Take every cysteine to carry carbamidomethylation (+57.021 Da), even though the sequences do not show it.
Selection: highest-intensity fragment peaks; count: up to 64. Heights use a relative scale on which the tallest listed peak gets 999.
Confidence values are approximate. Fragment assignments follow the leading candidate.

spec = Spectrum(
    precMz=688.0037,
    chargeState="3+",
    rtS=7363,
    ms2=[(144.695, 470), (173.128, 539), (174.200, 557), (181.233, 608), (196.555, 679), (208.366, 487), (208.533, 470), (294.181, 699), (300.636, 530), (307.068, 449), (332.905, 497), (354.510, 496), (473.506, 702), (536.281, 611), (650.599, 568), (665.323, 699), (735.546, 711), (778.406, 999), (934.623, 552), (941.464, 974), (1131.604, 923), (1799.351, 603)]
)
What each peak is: y2 +FK at 294.181, y4 +NQ at 536.281, y5 +E at 665.323, y6 +L at 778.406, y7 +Y at 941.464
Interpretation: VLNESYAACLYLENQFK
How sure: probable, 90%
Modified residues: only the fixed ones
Molecular formula: C93H140N22O29S
Calculated mass: 2060.9877 Da
Bonds covered: 5 of 16
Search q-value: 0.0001
Neutral mass: 2060.989 Da
Stretches of unproven order: V1-L10, N14-Q15, F16-K17

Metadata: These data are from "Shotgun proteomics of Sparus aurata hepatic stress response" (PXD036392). Biological source: Sparus aurata. Sample conditions: material: liver; trial: overcrowding; time: 54 days. Protease used: trypsin. The peptides were measured on Q Exactive.